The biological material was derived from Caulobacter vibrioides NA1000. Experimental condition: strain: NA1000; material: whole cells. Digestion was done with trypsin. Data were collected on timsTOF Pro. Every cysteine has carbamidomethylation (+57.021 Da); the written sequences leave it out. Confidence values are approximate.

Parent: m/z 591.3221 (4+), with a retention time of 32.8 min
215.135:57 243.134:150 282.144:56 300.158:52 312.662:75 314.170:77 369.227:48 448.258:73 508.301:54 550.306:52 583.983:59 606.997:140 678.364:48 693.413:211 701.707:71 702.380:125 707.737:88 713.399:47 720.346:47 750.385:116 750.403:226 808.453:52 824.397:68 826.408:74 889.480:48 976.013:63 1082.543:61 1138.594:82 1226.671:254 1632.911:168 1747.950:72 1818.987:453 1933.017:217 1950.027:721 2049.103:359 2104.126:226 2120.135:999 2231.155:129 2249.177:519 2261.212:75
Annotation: y3 (369.23), y6 (693.41), y7 (808.45), y11 (1226.67), y14 (1632.91), y15 (1747.95), y16 (1818.99), y16^3+ (607.00), y17 (1950.03), y18 (2049.10), y19 (2120.14), y20 (2249.18), y20^3+ (750.40), b2 (243.13), b3 (314.17), y4-NH3 (508.30), y17-NH3 (1933.02), y20-H2O (2231.16), b15-H2O^2+ (826.41), a2 (215.14), int(EAV-H2O) (282.14), int(EAV) (300.16)
Suggested sequence: IEAVMADLHRPLAHDAPRPPR (99%)
Chemical formula: C103H168N34O28S; Precursor error: +4.4 ppm; Share of listed intensity explained: 78%; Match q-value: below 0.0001; Protein: Anthranilate synthase component 1 (trpE, A0A0H3C9J6); Organism: Caulobacter vibrioides; Observed mass: 2361.259 Da; Order not shown by the fragments: L8-R10, P11-H14, A16-R18, P19-R21